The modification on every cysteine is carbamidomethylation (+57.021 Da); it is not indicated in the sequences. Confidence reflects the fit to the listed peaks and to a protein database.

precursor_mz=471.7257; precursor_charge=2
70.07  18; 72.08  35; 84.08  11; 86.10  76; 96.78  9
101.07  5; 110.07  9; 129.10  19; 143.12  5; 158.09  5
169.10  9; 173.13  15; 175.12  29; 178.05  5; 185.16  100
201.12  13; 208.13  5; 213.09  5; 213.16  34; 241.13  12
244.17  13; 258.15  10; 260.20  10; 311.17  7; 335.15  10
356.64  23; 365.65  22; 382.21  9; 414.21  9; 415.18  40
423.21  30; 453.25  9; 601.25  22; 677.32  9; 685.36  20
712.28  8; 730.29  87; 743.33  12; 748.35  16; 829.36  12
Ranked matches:
* LVEEHCR (near certain)
Modifications: only the fixed ones
Molecular formula: C38H63N13O13S
Error: -2.2 ppm
Intensity explained: 64%
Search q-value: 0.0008
Measured neutral mass: 941.437 Da
What each peak is:
| m/z | ion |
|---|---|
| 72.08 | imm(V) |
| 86.10 | imm(L/I) |
| 110.07 | imm(H) |
| 158.09 | y1-17 |
| 175.12 | y1 |
| 185.16 | a2 |
| 213.16 | b2 |
| 335.15 | y2 |
| 356.64 | y5-18^2 |
| 365.65 | y5^2 |
| 415.18 | y6^2 |
| 601.25 | y4 |
| 712.28 | y5-18 |
| 730.29 | y5 |
| 829.36 | y6 |

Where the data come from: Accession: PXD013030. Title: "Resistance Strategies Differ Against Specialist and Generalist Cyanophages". Experimental condition: organism: Synechococcus; treatment: cyanophage infection. Proteolysis: trypsin. Mass spectrometer: Q Exactive. Fragmentation method: HCD.